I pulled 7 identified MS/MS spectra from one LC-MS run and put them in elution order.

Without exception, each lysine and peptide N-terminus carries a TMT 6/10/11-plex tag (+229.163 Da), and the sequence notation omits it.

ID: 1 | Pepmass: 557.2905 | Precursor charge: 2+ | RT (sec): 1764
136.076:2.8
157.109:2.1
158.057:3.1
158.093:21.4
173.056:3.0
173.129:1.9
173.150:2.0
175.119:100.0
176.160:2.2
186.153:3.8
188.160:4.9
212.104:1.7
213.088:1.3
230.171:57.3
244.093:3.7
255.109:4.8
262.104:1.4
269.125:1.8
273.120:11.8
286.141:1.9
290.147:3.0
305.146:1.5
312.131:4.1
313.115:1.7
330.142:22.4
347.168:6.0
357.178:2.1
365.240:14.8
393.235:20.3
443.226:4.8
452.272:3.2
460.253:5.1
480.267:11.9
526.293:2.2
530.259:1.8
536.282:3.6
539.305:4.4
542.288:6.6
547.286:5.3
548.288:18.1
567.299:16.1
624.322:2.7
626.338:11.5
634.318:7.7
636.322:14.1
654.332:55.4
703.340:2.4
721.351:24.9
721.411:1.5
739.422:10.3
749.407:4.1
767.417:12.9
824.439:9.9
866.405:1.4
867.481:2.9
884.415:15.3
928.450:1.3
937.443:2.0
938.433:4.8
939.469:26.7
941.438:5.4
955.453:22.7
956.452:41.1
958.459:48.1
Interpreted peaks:
* 175.119 = y1 +R
* 290.147 = y2 +D
* 347.168 = y3 +G
* 460.253 = y4 +I
* 547.286 = y5 +S
* 634.318 = y6 +S
* 721.351 = y7 +S
* 393.235 = b1 +Y
* 480.267 = b2 +S
* 567.299 = b3 +S
* 654.332 = b4 +S
* 767.417 = b5 +I
* 824.439 = b6 +G
* 939.469 = b7 +D
* 157.109 = y1-H2O
* 158.093 = y1-NH3
* 273.120 = y2-NH3
* 330.142 = y3-NH3
* 443.226 = y4-NH3
* 530.259 = y5-NH3
* 703.340 = y7-H2O
* 636.322 = b4-H2O
* 749.407 = b5-H2O
* 365.240 = a1
* 452.272 = a2
* 539.305 = a3
* 626.338 = a4
* 739.422 = a5
* 548.288 = prec-H2O 2+
* 173.056 = internal GD
* 244.093 = internal SSS-H2O
* 262.104 = internal SSS
* 286.141 = internal IGD
* 136.076 = imm Y
* 230.171 = whole tag
Proposed sequence: YSSSIGDR
Certainty: 99%
Modified residues: only the fixed ones
Intensity explained: 72%
Backbone bonds with an ion: 7 of 7

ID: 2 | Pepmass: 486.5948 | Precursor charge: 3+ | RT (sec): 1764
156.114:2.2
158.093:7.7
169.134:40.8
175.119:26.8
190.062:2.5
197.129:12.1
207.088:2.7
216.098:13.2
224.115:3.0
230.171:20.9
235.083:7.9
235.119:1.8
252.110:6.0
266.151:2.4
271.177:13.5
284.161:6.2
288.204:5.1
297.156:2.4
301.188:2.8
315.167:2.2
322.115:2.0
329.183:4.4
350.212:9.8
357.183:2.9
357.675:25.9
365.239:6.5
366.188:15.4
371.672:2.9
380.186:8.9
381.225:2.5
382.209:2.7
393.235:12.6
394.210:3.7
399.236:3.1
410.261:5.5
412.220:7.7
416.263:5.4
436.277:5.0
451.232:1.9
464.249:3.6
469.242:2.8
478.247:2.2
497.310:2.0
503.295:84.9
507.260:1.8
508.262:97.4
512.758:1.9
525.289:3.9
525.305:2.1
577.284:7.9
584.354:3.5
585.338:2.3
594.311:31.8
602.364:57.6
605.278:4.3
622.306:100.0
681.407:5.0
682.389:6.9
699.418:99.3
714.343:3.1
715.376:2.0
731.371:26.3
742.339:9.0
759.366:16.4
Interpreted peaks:
* 175.119 = y1 +R
* 288.204 = y2 +L
* 416.263 = y3 +Q
* 503.295 = y4 +S
* 602.364 = y5 +V
* 699.418 = y6 +P
* 350.212 = y6 2+
* 393.235 = b1 +Y
* 508.262 = b2 +D
* 622.306 = b3 +N
* 759.366 = b4 +H
* 380.186 = b4 2+
* 478.247 = b6 2+ +PV
* 158.093 = y1-NH3
* 271.177 = y2-NH3
* 399.236 = y3-NH3
* 584.354 = y5-H2O
* 585.338 = y5-NH3
* 681.407 = y6-H2O
* 682.389 = y6-NH3
* 605.278 = b3-NH3
* 742.339 = b4-NH3
* 371.672 = b4-NH3 2+
* 469.242 = b6-H2O 2+
* 512.758 = b7-H2O 2+
* 577.284 = b8-NH3 2+
* 365.239 = a1
* 594.311 = a3
* 731.371 = a4
* 169.134 = internal PV-CO
* 197.129 = internal PV
* 216.098 = internal SQ
* 224.115 = internal NH-CO
* 235.119 = internal HP
* 252.110 = internal NH
* 266.151 = internal PVS-H2O
* 284.161 = internal PVS
* 297.156 = internal VSQ-H2O
* 315.167 = internal VSQ
* 329.183 = internal SQL
* 412.220 = internal PVSQ
* 525.305 = internal PVSQL
* 230.171 = whole tag
Proposed sequence: YDNHPVSQLR
Certainty: 99%
Modified residues: only the fixed ones
Intensity explained: 89%
Backbone bonds with an ion: 9 of 9
Source protein: LD03592p (Snap29, Q9W1I8)
Species: Drosophila melanogaster

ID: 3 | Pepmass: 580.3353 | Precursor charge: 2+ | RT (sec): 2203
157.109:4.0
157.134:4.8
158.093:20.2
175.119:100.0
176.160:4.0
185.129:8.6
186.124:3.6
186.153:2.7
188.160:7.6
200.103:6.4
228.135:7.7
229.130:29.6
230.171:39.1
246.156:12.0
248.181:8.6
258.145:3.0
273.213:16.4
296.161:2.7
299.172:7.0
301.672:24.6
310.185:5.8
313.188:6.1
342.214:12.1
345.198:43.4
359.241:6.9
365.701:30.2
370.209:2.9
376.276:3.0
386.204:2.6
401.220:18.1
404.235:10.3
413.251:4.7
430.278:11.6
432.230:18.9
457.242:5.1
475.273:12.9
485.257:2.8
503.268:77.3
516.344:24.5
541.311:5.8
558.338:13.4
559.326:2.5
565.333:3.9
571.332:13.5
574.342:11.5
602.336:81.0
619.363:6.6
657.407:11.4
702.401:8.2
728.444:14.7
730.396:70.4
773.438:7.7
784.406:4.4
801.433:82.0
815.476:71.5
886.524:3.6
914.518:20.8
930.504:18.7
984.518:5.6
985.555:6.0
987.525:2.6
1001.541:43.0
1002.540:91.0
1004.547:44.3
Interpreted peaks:
* 175.119 = y1 +R
* 246.156 = y2 +A
* 359.241 = y3 +L
* 430.278 = y4 +A
* 558.338 = y5 +Q
* 657.407 = y6 +V
* 728.444 = y7 +A
* 815.476 = y8 +S
* 345.198 = b1 +D
* 432.230 = b2 +S
* 503.268 = b3 +A
* 602.336 = b4 +V
* 730.396 = b5 +Q
* 801.433 = b6 +A
* 914.518 = b7 +L
* 985.555 = b8 +A
* 157.109 = y1-H2O
* 158.093 = y1-NH3
* 229.130 = y2-NH3
* 342.214 = y3-NH3
* 413.251 = y4-NH3
* 541.311 = y5-NH3
* 485.257 = b3-H2O
* 784.406 = b6-NH3
* 404.235 = a2
* 475.273 = a3
* 574.342 = a4
* 702.401 = a5
* 773.438 = a6
* 886.524 = a7
* 571.332 = prec-H2O 2+
* 157.134 = internal AL-CO
* 185.129 = internal AL
* 200.103 = internal QA
* 228.135 = internal VQ
* 258.145 = internal SAV
* 299.172 = internal AVQ
* 313.188 = internal QAL
* 370.209 = internal AVQA
* 386.204 = internal SAVQ
* 230.171 = whole tag
Proposed sequence: DSAVQALAR
Certainty: 99%
Modified residues: only the fixed ones
Intensity explained: 70%
Backbone bonds with an ion: 8 of 8

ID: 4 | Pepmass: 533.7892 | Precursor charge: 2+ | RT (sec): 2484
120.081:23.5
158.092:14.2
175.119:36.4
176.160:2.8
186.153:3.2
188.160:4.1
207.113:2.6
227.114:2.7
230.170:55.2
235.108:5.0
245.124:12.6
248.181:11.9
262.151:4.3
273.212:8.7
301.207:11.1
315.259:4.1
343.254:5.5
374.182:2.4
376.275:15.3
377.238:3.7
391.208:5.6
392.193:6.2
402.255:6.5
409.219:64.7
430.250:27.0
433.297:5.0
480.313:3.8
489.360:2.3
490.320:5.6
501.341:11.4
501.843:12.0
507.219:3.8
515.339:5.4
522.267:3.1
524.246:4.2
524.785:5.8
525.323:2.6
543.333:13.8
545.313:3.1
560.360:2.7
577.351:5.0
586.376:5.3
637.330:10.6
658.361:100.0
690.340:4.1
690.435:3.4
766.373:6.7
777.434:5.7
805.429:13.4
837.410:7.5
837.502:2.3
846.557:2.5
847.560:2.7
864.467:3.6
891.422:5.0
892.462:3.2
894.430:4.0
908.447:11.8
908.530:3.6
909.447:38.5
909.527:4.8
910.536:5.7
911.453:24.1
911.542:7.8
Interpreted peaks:
* 175.119 = y1 +R
* 262.151 = y2 +S
* 409.219 = y3 +F
* 524.246 = y4 +D
* 637.330 = y5 +I
* 766.373 = y6 +E
* 301.207 = b1 +A
* 430.250 = b2 +E
* 543.333 = b3 +I
* 658.361 = b4 +D
* 805.429 = b5 +F
* 892.462 = b6 +S
* 158.092 = y1-NH3
* 245.124 = y2-NH3
* 391.208 = y3-H2O
* 392.193 = y3-NH3
* 507.219 = y4-NH3
* 525.323 = b3-H2O
* 273.212 = a1
* 402.255 = a2
* 515.339 = a3
* 777.434 = a5
* 864.467 = a6
* 524.785 = prec-H2O 2+
* 207.113 = internal FS-CO
* 235.108 = internal FS
* 120.081 = imm F
* 230.170 = whole tag
Proposed sequence: AEIDFSR
Certainty: 85%
Next best: AELDFSR - 15%
These differ only by I and L, which have the same mass.
Modified residues: only the fixed ones
Intensity explained: 66%
Backbone bonds with an ion: 6 of 6

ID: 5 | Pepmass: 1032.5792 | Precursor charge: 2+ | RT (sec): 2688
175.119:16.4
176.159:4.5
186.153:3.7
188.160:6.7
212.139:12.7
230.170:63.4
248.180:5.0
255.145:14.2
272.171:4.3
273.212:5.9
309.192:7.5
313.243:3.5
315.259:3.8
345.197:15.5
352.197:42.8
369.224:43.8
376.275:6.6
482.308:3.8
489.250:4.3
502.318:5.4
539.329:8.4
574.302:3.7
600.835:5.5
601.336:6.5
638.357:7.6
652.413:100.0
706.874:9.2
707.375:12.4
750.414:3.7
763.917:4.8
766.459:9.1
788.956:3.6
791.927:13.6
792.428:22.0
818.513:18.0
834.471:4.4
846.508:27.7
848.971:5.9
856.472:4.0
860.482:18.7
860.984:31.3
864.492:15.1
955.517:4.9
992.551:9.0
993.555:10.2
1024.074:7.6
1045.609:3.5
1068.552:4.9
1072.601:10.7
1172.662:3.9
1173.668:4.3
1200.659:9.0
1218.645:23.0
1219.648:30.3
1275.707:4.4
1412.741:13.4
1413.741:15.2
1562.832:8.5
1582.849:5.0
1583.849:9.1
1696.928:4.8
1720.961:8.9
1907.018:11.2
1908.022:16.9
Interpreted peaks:
* 175.119 = y1 +R
* 272.171 = y2 +P
* 369.224 = y3 +P
* 482.308 = y4 +I
* 539.329 = y5 +G
* 652.413 = y6 +L
* 864.492 = y8 +PD
* 992.551 = y9 +Q
* 1218.645 = y11 +PE
* 860.482 = y14 2+ +GSK
* 345.197 = b1 +D
* 489.250 = b3 +GS
* 846.508 = b4 +K
* 1072.601 = b6 +PE
* 1200.659 = b7 +Q
* 600.835 = b7 2+
* 1412.741 = b9 +PD
* 706.874 = b9 2+
* 1582.849 = b11 +LG
* 791.927 = b11 2+
* 255.145 = y2-NH3
* 352.197 = y3-NH3
* 750.414 = y7-NH3
* 818.513 = a4
* 1172.662 = a7
* 502.318 = internal GSK
* 230.170 = whole tag
* 601.336 = b7 2+ isotope
* 707.375 = b9 2+ isotope
* 792.428 = b11 2+ isotope
* 860.984 = y14 2+ isotope
* 993.555 = y9 isotope
* 1173.668 = a7 isotope
* 1219.648 = y11 isotope
* 1413.741 = b9 isotope
* 1583.849 = b11 isotope
Proposed sequence: DGSKPEQPDLGIPPR
Certainty: 99%
Modified residues: only the fixed ones
Intensity explained: 78%
Backbone bonds with an ion: 11 of 14
Source protein: Titin (sls, Q9I7U4)
Species: Drosophila melanogaster

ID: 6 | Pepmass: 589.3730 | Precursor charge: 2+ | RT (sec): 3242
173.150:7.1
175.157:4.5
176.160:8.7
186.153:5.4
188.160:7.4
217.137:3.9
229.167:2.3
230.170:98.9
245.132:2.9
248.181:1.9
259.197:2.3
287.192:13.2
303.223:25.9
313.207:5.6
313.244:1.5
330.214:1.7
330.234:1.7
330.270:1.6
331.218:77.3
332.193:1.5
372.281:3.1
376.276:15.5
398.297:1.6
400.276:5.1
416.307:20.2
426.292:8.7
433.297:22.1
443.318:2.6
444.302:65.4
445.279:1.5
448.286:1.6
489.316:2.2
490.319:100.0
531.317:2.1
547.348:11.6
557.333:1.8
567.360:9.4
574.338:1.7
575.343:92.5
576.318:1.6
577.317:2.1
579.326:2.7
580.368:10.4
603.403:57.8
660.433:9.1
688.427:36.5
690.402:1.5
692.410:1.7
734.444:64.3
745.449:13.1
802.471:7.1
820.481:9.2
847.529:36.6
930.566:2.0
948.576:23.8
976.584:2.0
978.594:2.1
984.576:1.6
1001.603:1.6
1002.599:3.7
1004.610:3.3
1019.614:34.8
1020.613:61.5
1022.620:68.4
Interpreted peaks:
* 376.276 = y1 +K
* 433.297 = y2 +G
* 490.319 = y3 +G
* 603.403 = y4 +I
* 734.444 = y5 +M
* 847.529 = y6 +I
* 331.218 = b1 +T
* 444.302 = b2 +I
* 575.343 = b3 +M
* 688.427 = b4 +I
* 745.449 = b5 +G
* 802.471 = b6 +G
* 426.292 = b2-H2O
* 557.333 = b3-H2O
* 303.223 = a1
* 416.307 = a2
* 547.348 = a3
* 660.433 = a4
* 580.368 = prec-H2O 2+
* 217.137 = internal IM-CO
* 245.132 = internal IM
* 230.170 = whole tag
Proposed sequence: TIMIGGK
Certainty: 99%
Modified residues: only the fixed ones
Intensity explained: 71%
Backbone bonds with an ion: 6 of 6
Source protein: Glycogen phosphorylase (Glyp, Q9XTL9)
Species: Drosophila melanogaster

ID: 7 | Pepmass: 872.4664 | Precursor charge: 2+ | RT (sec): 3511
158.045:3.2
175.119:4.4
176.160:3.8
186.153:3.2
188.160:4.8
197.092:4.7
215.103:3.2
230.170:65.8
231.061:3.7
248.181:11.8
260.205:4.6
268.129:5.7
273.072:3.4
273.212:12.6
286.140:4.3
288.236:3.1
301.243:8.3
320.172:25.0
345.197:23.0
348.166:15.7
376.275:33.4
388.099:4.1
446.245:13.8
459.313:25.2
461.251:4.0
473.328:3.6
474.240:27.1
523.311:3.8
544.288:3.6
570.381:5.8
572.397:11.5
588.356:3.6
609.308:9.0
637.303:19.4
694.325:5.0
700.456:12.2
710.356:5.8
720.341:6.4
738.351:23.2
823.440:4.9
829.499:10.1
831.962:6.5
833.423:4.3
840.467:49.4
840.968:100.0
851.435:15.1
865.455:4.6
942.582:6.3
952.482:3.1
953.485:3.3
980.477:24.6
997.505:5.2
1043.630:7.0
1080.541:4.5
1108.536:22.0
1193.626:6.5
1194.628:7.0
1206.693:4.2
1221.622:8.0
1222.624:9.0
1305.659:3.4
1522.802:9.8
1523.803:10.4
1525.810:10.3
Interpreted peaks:
* 376.275 = y1 +K
* 523.311 = y2 +M[Oxidation]
* 345.197 = b1 +D
* 474.240 = b2 +E
* 637.303 = b3 +Y
* 738.351 = b4 +T
* 851.435 = b5 +L
* 980.477 = b6 +E
* 1108.536 = b7 +Q
* 1221.622 = b8 +I
* 459.313 = y2-CH4SO
* 572.397 = y3-CH4SO
* 700.456 = y4-CH4SO
* 829.499 = y5-CH4SO
* 942.582 = y6-CH4SO
* 1043.630 = y7-CH4SO
* 1206.693 = y8-CH4SO
* 720.341 = b4-H2O
* 833.423 = b5-H2O
* 446.245 = a2
* 609.308 = a3
* 710.356 = a4
* 823.440 = a5
* 952.482 = a6
* 1080.541 = a7
* 1193.626 = a8
* 840.467 = prec-CH4SO 2+
* 230.170 = whole tag
* 953.485 = a6 isotope
* 1194.628 = a8 isotope
* 1222.624 = b8 isotope
Proposed sequence: DEYTLEQIM[Oxidation]K
Certainty: 99%
Modified residues: oxidation on M9
Intensity explained: 61%
Backbone bonds with an ion: 9 of 9

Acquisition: The biological material was derived from Drosophila melanogaster. Conditions of this sample: run type: fraction series; strain: w1118; material: thorax (skeletal muscle), male; mixed conditions: age 1 week and 8 weeks; fraction: 11. Proteins were proteolysed with trypsin. MS instrument: Orbitrap Fusion | fragmentation: HCD.